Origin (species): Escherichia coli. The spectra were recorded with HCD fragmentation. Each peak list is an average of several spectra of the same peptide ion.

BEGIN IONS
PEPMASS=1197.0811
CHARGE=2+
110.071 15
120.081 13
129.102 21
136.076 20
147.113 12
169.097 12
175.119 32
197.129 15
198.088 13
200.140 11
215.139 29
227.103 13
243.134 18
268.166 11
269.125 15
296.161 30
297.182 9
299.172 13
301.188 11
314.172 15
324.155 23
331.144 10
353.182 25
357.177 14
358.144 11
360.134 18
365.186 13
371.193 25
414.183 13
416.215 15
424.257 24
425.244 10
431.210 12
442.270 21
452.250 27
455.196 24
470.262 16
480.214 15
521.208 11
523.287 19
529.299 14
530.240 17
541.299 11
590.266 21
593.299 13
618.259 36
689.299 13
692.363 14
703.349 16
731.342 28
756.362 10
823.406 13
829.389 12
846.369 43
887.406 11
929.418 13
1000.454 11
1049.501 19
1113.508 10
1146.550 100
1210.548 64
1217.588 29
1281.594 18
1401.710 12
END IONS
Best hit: ELAGVAGC(cam)AVAIAPPEMYIDM(ox)AK (prob. 99%)
Bonds covered: 15 of 22 | Protein's organism: Escherichia coli | Order not fixed by the main ion series: E1-L2, G7-A9, V10-I12, P15-E16, M21-A22
Peak annotations:
147.113 → y1 +K
365.186 → y3 +M(ox)A
480.214 → y4 +D
593.299 → y5 +I
756.362 → y6 +Y
887.406 → y7 +M
1113.508 → y9 +PE
1210.548 → y10 +P
1281.594 → y11 +A
243.134 → b2 +EL
314.172 → b3 +A
371.193 → b4 +G
470.262 → b5 +V
541.299 → b6 +A
829.389 → b9 +GC(cam)A
129.102 → y1-18
200.140 → y2-18
301.188 → y3-64
416.215 → y4-64
529.299 → y5-64
692.363 → y6-64
823.406 → y7-64
1049.501 → y9-64
1146.550 → y10-64
1217.588 → y11-64
1401.710 → y13-64
296.161 → b3-18
353.182 → b4-18
452.250 → b5-18
523.287 → b6-18
215.139 → a2
442.270 → a5
299.172 → int(AGVA)
324.155 → int(PPE)
331.144 → int(C(cam)AV)
358.144 → int(PEM)
360.134 → int(AGC(cam)A)
455.196 → int(PPEM)
521.208 → int(PEMY)
618.259 → int(PPEMY)
731.342 → int(PPEMYI)
136.076 → imm Y